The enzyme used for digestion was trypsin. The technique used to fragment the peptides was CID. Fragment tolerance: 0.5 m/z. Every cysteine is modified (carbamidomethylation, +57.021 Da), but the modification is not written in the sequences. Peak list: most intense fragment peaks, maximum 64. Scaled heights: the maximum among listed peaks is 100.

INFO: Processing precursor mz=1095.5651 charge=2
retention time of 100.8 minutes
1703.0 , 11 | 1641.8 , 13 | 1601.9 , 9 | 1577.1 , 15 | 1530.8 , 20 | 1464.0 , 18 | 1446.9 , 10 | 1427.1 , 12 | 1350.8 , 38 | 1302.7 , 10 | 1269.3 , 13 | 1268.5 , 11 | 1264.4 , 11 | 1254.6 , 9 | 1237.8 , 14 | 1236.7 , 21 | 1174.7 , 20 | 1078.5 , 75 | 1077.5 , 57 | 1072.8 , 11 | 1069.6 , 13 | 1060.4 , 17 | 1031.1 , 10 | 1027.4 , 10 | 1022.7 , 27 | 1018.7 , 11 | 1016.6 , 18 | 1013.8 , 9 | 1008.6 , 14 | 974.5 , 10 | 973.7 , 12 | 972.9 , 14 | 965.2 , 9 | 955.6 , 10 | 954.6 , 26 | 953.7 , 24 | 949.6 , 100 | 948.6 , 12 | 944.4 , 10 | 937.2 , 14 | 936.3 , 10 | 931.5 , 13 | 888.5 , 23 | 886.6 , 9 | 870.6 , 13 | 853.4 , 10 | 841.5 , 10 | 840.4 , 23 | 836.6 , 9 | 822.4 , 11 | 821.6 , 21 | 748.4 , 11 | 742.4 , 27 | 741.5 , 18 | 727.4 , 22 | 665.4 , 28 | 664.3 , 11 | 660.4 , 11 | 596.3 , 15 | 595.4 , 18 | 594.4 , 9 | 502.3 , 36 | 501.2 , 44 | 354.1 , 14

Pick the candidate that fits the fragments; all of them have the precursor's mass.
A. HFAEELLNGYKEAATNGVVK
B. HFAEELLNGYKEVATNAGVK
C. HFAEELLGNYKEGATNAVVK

B
Counting the matched b and y ions gives 16 for A, 21 for B and 14 for C.

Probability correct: 99%
Assigned peaks: 660.4: y7 | 727.4: b6 | 741.5: y8-H2O | 840.4: b7 | 841.5: b7 iso1 | 870.6: y9-H2O | 888.5: y9 | 953.7: y18^2 | 954.6: b8 | 955.6: b8 iso1 | 1016.6: y10 | 1022.7: b19^2 | 1174.7: b10 | 1236.7: y12 | 1237.8: y12 iso1 | 1302.7: b11 | 1350.8: y13 | 1446.9: y14-NH3 | 1464.0: y14 | 1530.8: b13 | 1577.1: y15 | 1601.9: b14 | 1703.0: b15